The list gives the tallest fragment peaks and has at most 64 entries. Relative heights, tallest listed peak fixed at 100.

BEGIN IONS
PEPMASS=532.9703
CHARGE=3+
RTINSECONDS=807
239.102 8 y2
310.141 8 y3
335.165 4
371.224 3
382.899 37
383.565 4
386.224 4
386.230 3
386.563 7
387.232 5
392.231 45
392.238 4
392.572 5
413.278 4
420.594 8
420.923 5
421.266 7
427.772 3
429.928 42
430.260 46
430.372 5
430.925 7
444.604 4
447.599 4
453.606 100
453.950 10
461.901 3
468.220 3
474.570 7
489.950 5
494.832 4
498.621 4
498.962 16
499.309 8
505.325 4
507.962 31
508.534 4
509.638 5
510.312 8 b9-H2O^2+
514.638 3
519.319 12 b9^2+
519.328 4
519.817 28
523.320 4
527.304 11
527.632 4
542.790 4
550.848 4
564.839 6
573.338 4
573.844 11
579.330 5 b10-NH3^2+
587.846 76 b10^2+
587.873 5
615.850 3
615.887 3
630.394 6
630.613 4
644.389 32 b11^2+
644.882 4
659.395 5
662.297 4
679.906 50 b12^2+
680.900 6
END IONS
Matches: {"EKRRAVIPSHLAYG": "good, 90%"}
PTMs: none
Theoretical neutral mass: 1595.8896 Da
Error: -0.3 ppm
Backbone bonds with an ion: 4 of 13
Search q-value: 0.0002
Protein's organism: Mus musculus
Order taken from the database: E1-S9, Y13-G14

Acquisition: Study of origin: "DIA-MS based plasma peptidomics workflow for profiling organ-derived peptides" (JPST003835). Sample organism: Mus musculus. Experimental condition: material: pancreas; extract: endogenous peptide extract. No enzymatic digestion preceded the measurement of these peptides. Note that the instrument was timsTOF HT.